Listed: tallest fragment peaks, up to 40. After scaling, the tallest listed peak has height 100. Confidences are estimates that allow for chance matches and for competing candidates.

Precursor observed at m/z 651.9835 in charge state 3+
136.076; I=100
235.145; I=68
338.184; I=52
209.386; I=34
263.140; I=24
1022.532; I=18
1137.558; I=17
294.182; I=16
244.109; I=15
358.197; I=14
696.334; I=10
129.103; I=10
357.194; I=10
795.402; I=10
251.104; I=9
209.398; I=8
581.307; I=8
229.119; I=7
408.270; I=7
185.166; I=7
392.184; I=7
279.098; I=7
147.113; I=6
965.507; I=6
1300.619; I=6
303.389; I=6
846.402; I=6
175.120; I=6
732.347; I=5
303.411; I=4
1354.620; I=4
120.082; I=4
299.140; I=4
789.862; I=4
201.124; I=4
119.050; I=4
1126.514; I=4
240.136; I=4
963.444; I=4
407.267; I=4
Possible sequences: {"YVIDYYDGGLVDKDYR": "99%"}
Mods: none | Calculated monoisotopic mass: 1952.9156 Da | Precursor error: +6.7 ppm | Explained intensity: 69% | Bond coverage: 12 of 15 | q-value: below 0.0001 | Species: Drosophila melanogaster | Measured neutral mass: 1952.929 Da
Fragment ions:
136.076: immonium Y
175.120: y1
201.124: internal ID-CO
229.119: internal ID
235.145: a2
251.104: internal DY-CO
263.140: b2
279.098: internal DY
338.184: y2
392.184: internal IDY
581.307: y4
696.334: y5
732.347: y12++
789.862: y13++
795.402: y6
846.402: y14++
965.507: y8
1022.532: y9
1137.558: y10
1300.619: y11

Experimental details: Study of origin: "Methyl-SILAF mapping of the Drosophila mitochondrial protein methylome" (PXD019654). Material from Drosophila melanogaster was analysed. Enzymatic digestion was performed using trypsin. MS2 fragmentation method: HCD.